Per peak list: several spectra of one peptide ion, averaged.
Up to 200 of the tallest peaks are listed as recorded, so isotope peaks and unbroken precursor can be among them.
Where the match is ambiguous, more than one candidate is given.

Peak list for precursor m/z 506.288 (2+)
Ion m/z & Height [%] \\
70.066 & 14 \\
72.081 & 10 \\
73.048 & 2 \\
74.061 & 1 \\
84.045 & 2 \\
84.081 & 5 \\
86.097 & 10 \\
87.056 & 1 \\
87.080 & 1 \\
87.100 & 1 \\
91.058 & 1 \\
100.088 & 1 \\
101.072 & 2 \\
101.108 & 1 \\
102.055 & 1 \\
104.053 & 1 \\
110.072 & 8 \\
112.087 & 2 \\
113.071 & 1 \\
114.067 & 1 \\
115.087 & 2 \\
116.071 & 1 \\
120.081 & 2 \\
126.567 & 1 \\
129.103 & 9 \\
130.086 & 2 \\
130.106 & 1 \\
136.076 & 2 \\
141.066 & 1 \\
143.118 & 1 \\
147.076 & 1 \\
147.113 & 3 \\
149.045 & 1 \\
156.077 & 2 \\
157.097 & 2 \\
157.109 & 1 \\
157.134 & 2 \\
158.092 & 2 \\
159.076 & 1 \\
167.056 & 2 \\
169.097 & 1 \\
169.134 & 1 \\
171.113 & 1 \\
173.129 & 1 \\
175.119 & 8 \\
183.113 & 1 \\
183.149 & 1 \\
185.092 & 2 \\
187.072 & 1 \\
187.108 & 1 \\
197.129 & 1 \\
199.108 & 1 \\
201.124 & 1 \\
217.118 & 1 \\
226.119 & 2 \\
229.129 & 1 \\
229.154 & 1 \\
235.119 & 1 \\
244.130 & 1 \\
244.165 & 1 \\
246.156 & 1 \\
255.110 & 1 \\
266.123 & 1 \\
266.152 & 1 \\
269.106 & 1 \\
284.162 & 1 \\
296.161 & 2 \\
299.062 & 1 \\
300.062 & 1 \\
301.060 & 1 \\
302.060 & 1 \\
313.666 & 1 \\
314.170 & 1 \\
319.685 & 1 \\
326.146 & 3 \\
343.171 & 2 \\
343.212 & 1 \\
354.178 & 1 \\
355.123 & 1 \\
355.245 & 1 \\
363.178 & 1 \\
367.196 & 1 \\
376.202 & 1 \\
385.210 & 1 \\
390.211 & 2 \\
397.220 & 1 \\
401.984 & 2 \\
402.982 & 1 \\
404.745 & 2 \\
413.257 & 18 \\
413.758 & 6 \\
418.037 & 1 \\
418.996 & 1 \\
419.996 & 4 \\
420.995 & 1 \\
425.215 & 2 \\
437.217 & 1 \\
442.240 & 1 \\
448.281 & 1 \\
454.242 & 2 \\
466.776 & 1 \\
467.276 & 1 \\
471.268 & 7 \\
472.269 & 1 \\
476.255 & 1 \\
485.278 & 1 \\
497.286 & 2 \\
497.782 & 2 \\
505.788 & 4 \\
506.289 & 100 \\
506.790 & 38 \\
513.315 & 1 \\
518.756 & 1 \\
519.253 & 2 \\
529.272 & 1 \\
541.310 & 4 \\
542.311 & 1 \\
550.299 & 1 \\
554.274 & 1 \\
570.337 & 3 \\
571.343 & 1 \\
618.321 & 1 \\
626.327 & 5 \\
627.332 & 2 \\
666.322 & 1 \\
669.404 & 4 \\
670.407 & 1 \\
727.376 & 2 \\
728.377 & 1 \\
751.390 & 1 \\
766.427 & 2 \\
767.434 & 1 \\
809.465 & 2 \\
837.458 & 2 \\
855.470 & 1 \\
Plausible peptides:
1. ADRVVPQAR, confident, 99%
Mods: none; Formula: C42H74N16O13; Species: Escherichia coli
Fragment assignments: P immonium = 70.066, V immonium = 72.081, Q-17 immonium = 84.045, Q immonium = 101.072, R-17 immonium = 112.087, y1-18 = 157.109, y1-17 = 158.092, a2 = 159.076, int VP-28 = 169.134, y1 = 175.119, b2 = 187.072, int VP = 197.129, int PQ = 226.119, y2-17 = 229.129, y2 = 246.156, b6^2 = 319.685, b3-17 = 326.146, b3 = 343.171, int RVV = 355.245, y7-17^2 = 404.745, y7^2 = 413.257, y7^2 13C = 413.758, b4-17 = 425.215, b4 = 442.240, y4-17 = 454.242, y4 = 471.268, y4 13C = 472.269, precursor-18^2 = 497.286, precursor-18^2 13C = 497.782, precursor^2 = 506.289, precursor^2 13C = 506.790, a5 = 513.315, b5 = 541.310, b5 13C = 542.311, y5 = 570.337, y5 13C = 571.343, y6 = 669.404, y6 13C = 670.407, b7 = 766.427, b7 13C = 767.434, a8 = 809.465, b8 = 837.458

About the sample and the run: The material is from Escherichia coli. Peptide fragmentation: HCD.